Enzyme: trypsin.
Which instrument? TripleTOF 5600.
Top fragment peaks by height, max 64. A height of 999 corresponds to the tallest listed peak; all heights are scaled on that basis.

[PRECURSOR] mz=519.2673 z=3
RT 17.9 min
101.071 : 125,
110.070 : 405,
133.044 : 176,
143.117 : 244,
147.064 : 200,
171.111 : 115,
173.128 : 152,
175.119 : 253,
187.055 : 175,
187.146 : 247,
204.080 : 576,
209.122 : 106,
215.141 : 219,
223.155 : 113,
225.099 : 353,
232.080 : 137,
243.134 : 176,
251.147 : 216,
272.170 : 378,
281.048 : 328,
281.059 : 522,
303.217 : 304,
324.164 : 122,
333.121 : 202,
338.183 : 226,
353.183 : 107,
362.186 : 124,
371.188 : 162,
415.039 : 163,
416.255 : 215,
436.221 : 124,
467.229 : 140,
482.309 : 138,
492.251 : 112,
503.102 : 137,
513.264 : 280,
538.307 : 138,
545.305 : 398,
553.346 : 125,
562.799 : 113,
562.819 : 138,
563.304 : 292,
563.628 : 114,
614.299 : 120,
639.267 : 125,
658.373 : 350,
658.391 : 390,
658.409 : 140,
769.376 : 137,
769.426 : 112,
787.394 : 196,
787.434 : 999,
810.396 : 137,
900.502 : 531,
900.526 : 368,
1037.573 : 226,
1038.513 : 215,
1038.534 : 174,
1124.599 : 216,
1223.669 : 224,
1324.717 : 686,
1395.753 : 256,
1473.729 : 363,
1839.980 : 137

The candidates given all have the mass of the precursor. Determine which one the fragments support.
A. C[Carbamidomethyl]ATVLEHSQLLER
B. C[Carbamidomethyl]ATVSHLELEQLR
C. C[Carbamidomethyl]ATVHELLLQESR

Chosen: B (C[Carbamidomethyl]ATVSHLELEQLR). Matched b and y ions by option: 10 for A, 15 for B and 9 for C.

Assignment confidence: firm
What each peak is: y1 +R (175.119) | y3 +QL (416.255) | y4 +E (545.305) | y5 +L (658.391) | y6 +E (787.434) | y7 +L (900.526) | y8 +H (1037.573) | y9 +S (1124.599) | y9²⁺ (562.799) | y10 +V (1223.669) | y11 +T (1324.717) | y12 +A (1395.753) | b2 +C[Carbamidomethyl]A (232.080) | b3 +T (333.121) | b7 (769.376) | y6-H2O (769.426) | a1 (133.044) | a2 (204.080) | prec-H2O³⁺ (513.264) | int LE-CO (215.141) | int HL-CO (223.155) | int SH (225.099) | int LE (243.134) | int HL (251.147) | int VSH (324.164) | int SHL (338.183) | int LEQ-H2O (353.183) | int LEQ (371.188) | int SHLE (467.229) | imm(Q) (101.071) | imm(H) (110.070)